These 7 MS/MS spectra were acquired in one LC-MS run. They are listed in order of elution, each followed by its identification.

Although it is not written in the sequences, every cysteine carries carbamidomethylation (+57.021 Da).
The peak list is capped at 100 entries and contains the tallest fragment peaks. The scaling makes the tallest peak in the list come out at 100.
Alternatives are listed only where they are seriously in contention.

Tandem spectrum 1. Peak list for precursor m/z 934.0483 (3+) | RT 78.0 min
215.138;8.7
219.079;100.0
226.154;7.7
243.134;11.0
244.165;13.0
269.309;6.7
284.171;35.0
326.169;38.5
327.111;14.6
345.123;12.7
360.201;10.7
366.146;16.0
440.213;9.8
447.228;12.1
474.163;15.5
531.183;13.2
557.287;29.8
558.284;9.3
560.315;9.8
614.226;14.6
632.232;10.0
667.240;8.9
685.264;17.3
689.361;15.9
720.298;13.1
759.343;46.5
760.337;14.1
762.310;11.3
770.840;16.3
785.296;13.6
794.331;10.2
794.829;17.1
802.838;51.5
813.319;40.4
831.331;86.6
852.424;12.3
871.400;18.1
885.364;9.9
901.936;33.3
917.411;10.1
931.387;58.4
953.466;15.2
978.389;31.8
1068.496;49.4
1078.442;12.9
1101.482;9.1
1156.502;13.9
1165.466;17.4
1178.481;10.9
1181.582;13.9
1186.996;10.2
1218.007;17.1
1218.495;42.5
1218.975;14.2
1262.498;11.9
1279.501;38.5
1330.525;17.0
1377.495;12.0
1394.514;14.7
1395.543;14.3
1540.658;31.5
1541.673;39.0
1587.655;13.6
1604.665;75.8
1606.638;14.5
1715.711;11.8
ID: SMFPSCEGTAQPLDNSM(ox)GDSDCLHK - 0.90
Molecular formula: C112H174N32O44S4 | Precursor error: -0.5 ppm | Bonds covered: 11 of 24 | Stretches of unproven order: S1-M2, P4-Q11, P12-L13, G18-D19, S20-D21, C22-L23, H24-K25
Ions assigned:
m/z 219.079: b2
m/z 284.171: y2
m/z 326.169: internal-PLD
m/z 327.111: internal-PSC-H2O
m/z 345.123: internal-PSC
m/z 366.146: b3
m/z 440.213: internal-PLDN
m/z 474.163: internal-PSCE
m/z 531.183: internal-PSCEG
m/z 557.287: y4
m/z 632.232: internal-PSCEGT
m/z 759.343: y6
m/z 770.840: y14-CH4SO(2+)
m/z 794.331: y14-NH3(2+)
m/z 794.829: y14-NH3(2+) iso1
m/z 802.838: y14(2+)
m/z 931.387: y8
m/z 1078.442: y9
m/z 1165.466: y10
m/z 1178.481: b11-H2O
m/z 1218.007: y22(2+)
m/z 1262.498: y11-NH3
m/z 1279.501: y11
m/z 1330.525: y12-CH4SO
m/z 1377.495: y12-NH3
m/z 1394.514: y12
m/z 1540.658: y14-CH4SO
m/z 1541.673: y14-CH4SO iso1
m/z 1587.655: y14-NH3
m/z 1604.665: y14
m/z 1715.711: y15-NH3

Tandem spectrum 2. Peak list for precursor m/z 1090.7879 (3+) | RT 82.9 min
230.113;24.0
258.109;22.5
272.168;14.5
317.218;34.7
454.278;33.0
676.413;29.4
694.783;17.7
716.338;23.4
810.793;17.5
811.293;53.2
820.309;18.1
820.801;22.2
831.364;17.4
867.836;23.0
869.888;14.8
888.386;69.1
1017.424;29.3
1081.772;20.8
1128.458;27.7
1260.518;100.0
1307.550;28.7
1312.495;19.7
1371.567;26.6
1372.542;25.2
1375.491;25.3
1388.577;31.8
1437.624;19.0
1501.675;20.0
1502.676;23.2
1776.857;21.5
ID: QEFDTM(ox)EDHAGDYTLLQDQEGDM(ox)DHGLK - 0.90
Molecular formula: C135H200N36O55S2 | Precursor error: +0.5 ppm | Bonds covered: 10 of 27 | Stretches of unproven order: Q1-E2, F3-L15, D18-Q19, M23-D24, G26-K28
Ions assigned:
m/z 230.113: a2
m/z 258.109: b2
m/z 317.218: y3
m/z 454.278: y4
m/z 694.783: y12(2+)
m/z 716.338: y6
m/z 831.364: y7
m/z 888.386: y8
m/z 1017.424: y9
m/z 1128.458: y10-NH3
m/z 1260.518: y11
m/z 1371.567: y12-NH3
m/z 1375.491: b12-NH3
m/z 1388.577: y12
m/z 1501.675: y13
m/z 1502.676: y13 iso1

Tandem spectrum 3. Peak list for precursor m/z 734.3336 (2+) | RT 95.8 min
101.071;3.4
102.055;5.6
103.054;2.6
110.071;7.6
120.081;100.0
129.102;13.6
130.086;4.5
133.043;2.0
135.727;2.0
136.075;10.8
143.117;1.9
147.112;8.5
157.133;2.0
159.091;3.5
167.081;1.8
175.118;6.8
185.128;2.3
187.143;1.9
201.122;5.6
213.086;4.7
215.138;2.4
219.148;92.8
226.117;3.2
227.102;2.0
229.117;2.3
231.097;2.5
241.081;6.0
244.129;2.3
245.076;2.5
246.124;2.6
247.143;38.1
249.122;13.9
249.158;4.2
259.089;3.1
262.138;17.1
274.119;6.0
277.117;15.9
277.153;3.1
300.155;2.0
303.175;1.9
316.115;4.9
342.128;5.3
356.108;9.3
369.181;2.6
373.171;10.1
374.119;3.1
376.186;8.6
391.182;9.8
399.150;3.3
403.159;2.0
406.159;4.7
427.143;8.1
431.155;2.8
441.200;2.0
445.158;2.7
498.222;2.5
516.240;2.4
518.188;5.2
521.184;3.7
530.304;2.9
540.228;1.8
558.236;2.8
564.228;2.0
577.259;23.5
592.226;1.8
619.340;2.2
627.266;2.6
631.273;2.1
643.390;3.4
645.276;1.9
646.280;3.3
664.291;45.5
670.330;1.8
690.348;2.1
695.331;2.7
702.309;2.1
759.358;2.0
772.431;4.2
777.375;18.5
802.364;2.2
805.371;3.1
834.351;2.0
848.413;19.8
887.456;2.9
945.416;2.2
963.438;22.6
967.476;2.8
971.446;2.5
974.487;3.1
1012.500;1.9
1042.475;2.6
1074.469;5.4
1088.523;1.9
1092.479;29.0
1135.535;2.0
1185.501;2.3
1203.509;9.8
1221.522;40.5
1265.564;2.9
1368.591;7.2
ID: VFEEDALSWEDK - 0.99
Molecular formula: C66H94N14O24 | Precursor error: -2.7 ppm | Bonds covered: 11 of 11 | Stretches of unproven order: none
Ions assigned:
m/z 102.055: imm(E)
m/z 120.081: imm(F)
m/z 129.102: y1-H2O
m/z 130.086: y1-NH3
m/z 147.112: y1
m/z 157.133: internal-AL-CO
m/z 159.091: imm(W)
m/z 185.128: internal-AL
m/z 201.122: internal-LS
m/z 219.148: a2
m/z 231.097: internal-EE-CO
m/z 241.081: internal-EE-H2O
m/z 244.129: y2-H2O
m/z 245.076: internal-ED
m/z 246.124: internal-SW-CO
m/z 247.143: b2
m/z 249.122: internal-FE-CO
m/z 259.089: internal-EE
m/z 262.138: y2
m/z 274.119: internal-SW
m/z 277.117: internal-FE
m/z 300.155: internal-DAL
m/z 316.115: internal-EDA
m/z 356.108: internal-EED-H2O
m/z 373.171: y3-H2O
m/z 374.119: internal-EED
m/z 376.186: b3
m/z 391.182: y3
m/z 403.159: internal-SWE
m/z 406.159: internal-FEE
m/z 431.155: internal-WED
m/z 445.158: internal-EEDA
m/z 516.240: internal-LSWE
m/z 518.188: internal-SWED
m/z 521.184: internal-FEED
m/z 577.259: y4
m/z 646.280: y5-H2O
m/z 664.291: y5
m/z 759.358: y6-H2O
m/z 777.375: y6
m/z 848.413: y7
m/z 963.438: y8
m/z 1074.469: y9-H2O
m/z 1092.479: y9
m/z 1203.509: y10-H2O
m/z 1221.522: y10
m/z 1368.591: y11
Probable second peptide in the scan: VETLHDFEAANSDELNLQR, charge 3, m/z 734.35; its peaks: y1 175.118, b2 229.117, y2 303.175, y4 530.304, y5 643.390, b6 695.331, y6 772.431, y7 887.456, b8 971.446, y8 974.487, b9 1042.475, y9 1088.523

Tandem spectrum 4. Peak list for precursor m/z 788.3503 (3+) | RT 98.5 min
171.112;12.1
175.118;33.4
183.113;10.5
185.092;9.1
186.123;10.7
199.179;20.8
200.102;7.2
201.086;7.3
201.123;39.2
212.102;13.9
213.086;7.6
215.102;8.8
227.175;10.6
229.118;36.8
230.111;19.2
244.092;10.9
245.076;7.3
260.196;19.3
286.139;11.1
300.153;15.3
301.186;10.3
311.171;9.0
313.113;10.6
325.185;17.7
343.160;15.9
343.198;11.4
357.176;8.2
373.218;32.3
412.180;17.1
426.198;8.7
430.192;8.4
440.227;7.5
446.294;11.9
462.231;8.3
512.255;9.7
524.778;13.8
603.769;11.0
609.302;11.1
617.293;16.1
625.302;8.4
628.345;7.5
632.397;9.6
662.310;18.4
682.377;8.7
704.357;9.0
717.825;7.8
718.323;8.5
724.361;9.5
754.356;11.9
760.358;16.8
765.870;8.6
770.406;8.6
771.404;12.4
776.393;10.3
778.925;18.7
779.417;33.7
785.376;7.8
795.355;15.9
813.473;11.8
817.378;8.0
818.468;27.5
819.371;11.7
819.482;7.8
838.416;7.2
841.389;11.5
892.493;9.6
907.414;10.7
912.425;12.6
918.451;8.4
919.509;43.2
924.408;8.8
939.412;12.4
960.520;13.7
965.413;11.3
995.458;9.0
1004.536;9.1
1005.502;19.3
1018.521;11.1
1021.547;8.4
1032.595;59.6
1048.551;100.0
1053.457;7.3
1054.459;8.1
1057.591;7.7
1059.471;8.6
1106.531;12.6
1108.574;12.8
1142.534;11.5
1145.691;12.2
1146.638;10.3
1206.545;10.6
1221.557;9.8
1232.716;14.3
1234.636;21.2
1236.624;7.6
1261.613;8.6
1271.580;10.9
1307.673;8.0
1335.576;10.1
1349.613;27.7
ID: LDAWDEAQVEFM(ox)ASHGNEAAR - 0.99
Molecular formula: C100H147N29O36S | Precursor error: +0.3 ppm | Bonds covered: 13 of 20 | Stretches of unproven order: L1-D2, D5-E6, A7-Q8, G16-A20
Ions assigned:
m/z 175.118: y1
m/z 201.123: a2
m/z 229.118: b2
m/z 300.153: b3
m/z 603.769: y11(2+)
m/z 617.293: y6
m/z 717.825: y13(2+)
m/z 718.323: y13(2+) iso1
m/z 754.356: y7
m/z 785.376: y15-CH4SO(2+)
m/z 817.378: y15(2+)
m/z 841.389: y8
m/z 912.425: y9
m/z 939.412: y17(2+)
m/z 995.458: y10-CH4SO
m/z 1059.471: y10
m/z 1142.534: y11-CH4SO
m/z 1206.545: y11
m/z 1271.580: y12-CH4SO
m/z 1335.576: y12

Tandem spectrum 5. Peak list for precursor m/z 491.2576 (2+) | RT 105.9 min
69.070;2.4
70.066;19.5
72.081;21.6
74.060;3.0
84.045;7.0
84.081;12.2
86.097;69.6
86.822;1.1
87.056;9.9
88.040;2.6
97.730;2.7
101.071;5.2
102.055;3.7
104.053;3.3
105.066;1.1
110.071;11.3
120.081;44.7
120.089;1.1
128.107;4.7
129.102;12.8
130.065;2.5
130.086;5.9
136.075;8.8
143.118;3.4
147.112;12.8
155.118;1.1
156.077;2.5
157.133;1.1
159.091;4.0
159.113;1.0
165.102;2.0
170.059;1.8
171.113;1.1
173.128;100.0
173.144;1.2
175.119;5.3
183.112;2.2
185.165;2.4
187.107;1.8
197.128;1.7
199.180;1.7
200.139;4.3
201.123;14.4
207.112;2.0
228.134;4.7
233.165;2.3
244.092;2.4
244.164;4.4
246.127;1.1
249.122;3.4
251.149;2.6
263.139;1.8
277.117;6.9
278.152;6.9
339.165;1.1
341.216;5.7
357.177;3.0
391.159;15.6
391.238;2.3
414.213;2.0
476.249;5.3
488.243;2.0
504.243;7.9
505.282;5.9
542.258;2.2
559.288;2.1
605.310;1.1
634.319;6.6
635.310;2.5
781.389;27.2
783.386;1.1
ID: SIFENLMK - 0.99
Molecular formula: C44H72N10O13S | Precursor error: +0.6 ppm | Bonds covered: 6 of 7 | Stretches of unproven order: S1-I2
Ions assigned:
m/z 84.045: imm(E-H2O)
m/z 84.081: imm(K-NH3)
m/z 86.097: imm(L/I)
m/z 87.056: imm(N)
m/z 102.055: imm(E)
m/z 104.053: imm(M)
m/z 120.081: imm(F)
m/z 129.102: y1-H2O
m/z 130.086: y1-NH3
m/z 147.112: y1
m/z 173.128: a2
m/z 183.112: b2-H2O
m/z 200.139: internal-NL-CO
m/z 201.123: b2
m/z 228.134: internal-NL
m/z 244.092: internal-EN
m/z 249.122: internal-FE-CO
m/z 277.117: internal-FE
m/z 278.152: y2
m/z 339.165: internal-ENL-H2O
m/z 357.177: internal-ENL
m/z 391.159: internal-FEN
m/z 391.238: y3
m/z 504.243: internal-IFEN
m/z 505.282: y4
m/z 634.319: y5
m/z 781.389: y6

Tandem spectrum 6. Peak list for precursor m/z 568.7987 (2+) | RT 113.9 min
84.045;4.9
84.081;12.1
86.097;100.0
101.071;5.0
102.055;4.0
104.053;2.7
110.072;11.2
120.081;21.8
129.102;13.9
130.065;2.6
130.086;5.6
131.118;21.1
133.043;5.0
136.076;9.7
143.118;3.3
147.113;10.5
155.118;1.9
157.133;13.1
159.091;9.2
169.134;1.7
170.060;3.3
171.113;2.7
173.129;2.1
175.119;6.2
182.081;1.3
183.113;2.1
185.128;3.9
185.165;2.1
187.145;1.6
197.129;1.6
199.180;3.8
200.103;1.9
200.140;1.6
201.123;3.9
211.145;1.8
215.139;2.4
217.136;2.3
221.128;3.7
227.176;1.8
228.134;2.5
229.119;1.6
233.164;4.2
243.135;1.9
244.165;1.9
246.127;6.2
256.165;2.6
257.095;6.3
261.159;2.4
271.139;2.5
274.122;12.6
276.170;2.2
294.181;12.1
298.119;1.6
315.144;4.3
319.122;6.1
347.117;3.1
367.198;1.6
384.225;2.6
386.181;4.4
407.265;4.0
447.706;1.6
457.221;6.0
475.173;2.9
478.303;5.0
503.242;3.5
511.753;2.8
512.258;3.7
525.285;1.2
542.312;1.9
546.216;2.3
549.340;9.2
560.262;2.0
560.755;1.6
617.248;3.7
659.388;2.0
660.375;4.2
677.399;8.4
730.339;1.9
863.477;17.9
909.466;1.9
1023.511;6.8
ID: ICWQAAIFK - 0.99
Molecular formula: C54H81N13O12S | Precursor error: -1.7 ppm | Bonds covered: 8 of 8 | Stretches of unproven order: none
Ions assigned:
m/z 84.045: imm(Q-NH3)
m/z 84.081: imm(K-NH3)
m/z 86.097: imm(L/I)
m/z 101.071: imm(Q)
m/z 120.081: imm(F)
m/z 129.102: y1-H2O
m/z 130.086: y1-NH3
m/z 133.043: imm(C(cam))
m/z 147.113: y1
m/z 157.133: internal-AI-CO
m/z 159.091: imm(W)
m/z 185.128: internal-AI
m/z 200.103: internal-QA
m/z 233.164: internal-IF-CO
m/z 246.127: a2
m/z 256.165: internal-AAI
m/z 261.159: internal-IF
m/z 271.139: internal-QAA
m/z 274.122: b2
m/z 276.170: y2-H2O
m/z 294.181: y2
m/z 315.144: internal-WQ
m/z 319.122: internal-CW-CO
m/z 347.117: internal-CW
m/z 384.225: internal-QAAI
m/z 386.181: internal-WQA
m/z 407.265: y3
m/z 457.221: internal-WQAA
m/z 475.173: internal-CWQ
m/z 478.303: y4
m/z 512.258: y8(2+)
m/z 546.216: internal-CWQA
m/z 549.340: y5
m/z 660.375: y6-NH3
m/z 677.399: y6
m/z 730.339: b6
m/z 863.477: y7
m/z 1023.511: y8

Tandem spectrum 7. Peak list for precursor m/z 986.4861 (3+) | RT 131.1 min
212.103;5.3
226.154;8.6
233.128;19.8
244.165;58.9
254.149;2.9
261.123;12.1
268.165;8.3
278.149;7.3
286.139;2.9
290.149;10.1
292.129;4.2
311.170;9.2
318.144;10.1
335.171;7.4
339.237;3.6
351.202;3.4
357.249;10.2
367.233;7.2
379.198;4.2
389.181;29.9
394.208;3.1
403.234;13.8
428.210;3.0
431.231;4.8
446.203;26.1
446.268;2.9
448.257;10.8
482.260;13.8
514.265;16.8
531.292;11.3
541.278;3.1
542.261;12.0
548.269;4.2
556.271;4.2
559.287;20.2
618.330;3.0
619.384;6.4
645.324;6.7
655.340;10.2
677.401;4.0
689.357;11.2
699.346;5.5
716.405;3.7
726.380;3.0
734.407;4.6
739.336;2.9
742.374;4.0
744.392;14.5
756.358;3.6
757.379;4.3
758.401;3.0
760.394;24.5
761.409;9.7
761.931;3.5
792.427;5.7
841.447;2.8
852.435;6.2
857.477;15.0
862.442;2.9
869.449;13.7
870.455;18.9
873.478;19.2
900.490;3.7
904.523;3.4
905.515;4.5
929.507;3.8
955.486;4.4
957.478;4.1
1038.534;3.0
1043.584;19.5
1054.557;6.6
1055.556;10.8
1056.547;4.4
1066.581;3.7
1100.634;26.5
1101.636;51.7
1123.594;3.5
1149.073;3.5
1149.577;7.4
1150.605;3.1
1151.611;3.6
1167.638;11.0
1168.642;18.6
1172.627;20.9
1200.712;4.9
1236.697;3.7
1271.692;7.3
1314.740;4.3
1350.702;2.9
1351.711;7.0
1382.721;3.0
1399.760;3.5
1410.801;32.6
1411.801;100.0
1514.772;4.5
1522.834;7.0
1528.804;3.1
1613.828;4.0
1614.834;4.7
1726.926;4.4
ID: ALQDQVSSQSADAQEQVEGLLAENSALR - 0.90
Molecular formula: C121H201N37O49 | Precursor error: -0.3 ppm | Bonds covered: 13 of 27 | Stretches of unproven order: A1-D4, S8-Q14, G19-L20, E23-N24, S25-R28
Ions assigned:
m/z 428.210: b4
m/z 446.268: y4
m/z 556.271: b5
m/z 655.340: b6
m/z 689.357: y6
m/z 742.374: b7
m/z 760.394: y7
m/z 873.478: y8
m/z 1043.584: y10
m/z 1172.627: y11
m/z 1271.692: y12
m/z 1382.721: y13-NH3
m/z 1399.760: y13
m/z 1528.804: y14
Probable second peptide in the scan: IGPYQPNVPVGIDYVIPK, charge 2, m/z 985.05; its peaks: y2 244.165, b3 268.165, y3 357.249, b4 431.231, b5 559.287, y5 619.384, y6 734.407, b8 869.449, y10 1100.634, b13 1350.702, y13 1410.801

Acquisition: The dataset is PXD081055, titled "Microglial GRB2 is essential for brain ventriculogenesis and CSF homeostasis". Organism: Mus musculus. The sample: material: whole brain; genotype: microglia-specific Grb2 knockout (Cx3cr1-Cre Grb2 fl/fl); health: hydrocephalus. Enzyme used for proteolysis: trypsin. These are HCD spectra acquired on Q Exactive Plus.